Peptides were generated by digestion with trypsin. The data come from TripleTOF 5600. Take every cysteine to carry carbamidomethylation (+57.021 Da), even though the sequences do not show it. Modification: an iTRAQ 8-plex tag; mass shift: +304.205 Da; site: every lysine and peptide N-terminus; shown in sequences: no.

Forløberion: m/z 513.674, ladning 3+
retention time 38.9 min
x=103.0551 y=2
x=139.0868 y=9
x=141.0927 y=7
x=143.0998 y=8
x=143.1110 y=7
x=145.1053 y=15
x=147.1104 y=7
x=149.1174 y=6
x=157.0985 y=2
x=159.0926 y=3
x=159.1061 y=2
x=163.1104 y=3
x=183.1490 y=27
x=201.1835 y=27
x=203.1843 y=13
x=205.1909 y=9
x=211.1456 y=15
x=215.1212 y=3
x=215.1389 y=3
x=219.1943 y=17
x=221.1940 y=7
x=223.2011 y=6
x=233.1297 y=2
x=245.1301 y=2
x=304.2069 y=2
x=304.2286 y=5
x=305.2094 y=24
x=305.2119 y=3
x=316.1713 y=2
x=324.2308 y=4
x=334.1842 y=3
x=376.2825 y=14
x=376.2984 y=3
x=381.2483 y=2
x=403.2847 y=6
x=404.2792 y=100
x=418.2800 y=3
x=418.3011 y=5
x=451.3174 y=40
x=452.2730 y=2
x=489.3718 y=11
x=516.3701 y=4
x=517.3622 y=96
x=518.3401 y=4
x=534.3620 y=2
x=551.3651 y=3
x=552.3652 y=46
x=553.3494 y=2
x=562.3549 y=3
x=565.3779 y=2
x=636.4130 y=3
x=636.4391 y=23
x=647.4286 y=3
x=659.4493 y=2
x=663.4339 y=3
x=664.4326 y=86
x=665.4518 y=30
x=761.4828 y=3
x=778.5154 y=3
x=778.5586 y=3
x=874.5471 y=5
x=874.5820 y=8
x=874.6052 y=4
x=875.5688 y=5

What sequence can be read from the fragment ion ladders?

The 3+ precursor at m/z 513.674 corresponds to a neutral mass of 1538.000 Da.

y series, C-terminal residue first, counted from water plus a proton (19.018):
y1 451.3174: +432.2996 = K(+304.21)
y2 552.3652: +101.0478 = T
y3 665.4518: +113.0866 = L/I
Delta mass, final y ion to intact peptide (MH+): 873.56 = a gap that fits H + K(+304.21), after taking off the terminal +304.21 (order open)

Reading the b ions from the N-terminus, with a proton (1.007) as the start:
b1 404.2792: +403.2719 = V with the terminal +304.21
b2 517.3622: +113.0830 = L/I
b3 664.4326: +147.0704 = F
b4 761.4828: +97.0502 = P
b5 874.5820: +113.0992 = L/I
Beyond the last b ion, up to the whole peptide (MH+, less water): 646.41 = an open gap

Sequence matched: VLFPLLTK (theoretical mass 1538.006 Da). The ladders do not distinguish L from I.

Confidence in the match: 0.99
Labelled peaks:
y1 451.3174
y2 552.3652
y3 665.4518
b1 404.2792
b2 517.3622
b3 664.4326
b4 761.4828
b5 874.5820
y2-H2O 534.3620
y3-H2O 647.4286
a1 376.2825
a2 489.3718
a3 636.4391
int(PL-CO) 183.1490
int(PL) 211.1456
int(LT) 215.1389
int(FP) 245.1301
whole tag 305.2119